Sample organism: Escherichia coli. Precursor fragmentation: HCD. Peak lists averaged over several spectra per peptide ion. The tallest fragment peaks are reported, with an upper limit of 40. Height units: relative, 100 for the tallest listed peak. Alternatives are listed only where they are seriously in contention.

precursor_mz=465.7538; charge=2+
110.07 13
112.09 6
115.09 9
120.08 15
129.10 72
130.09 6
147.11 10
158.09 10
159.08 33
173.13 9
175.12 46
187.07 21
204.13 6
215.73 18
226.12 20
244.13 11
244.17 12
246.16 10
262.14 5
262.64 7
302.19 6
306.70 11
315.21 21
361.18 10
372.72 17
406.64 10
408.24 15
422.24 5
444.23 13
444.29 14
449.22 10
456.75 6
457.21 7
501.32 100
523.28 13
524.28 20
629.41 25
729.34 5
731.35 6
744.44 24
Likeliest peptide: DADKGGVLR
Confidence: 99%
Modifications: none
Monoisotopic mass: 929.4930 Da
Residues whose order the peaks leave open: G6-L8
Matched peaks:
112.09: imm R-NH3
158.09: y1-NH3
159.08: a2
175.12: y1
187.07: b2
244.13: int DK
306.70: y6-NH3^2
315.21: y6^2
372.72: y7^2
408.24: y8^2
444.29: y4
456.75: prec-H2O^2
501.32: y5
629.41: y6
744.44: y7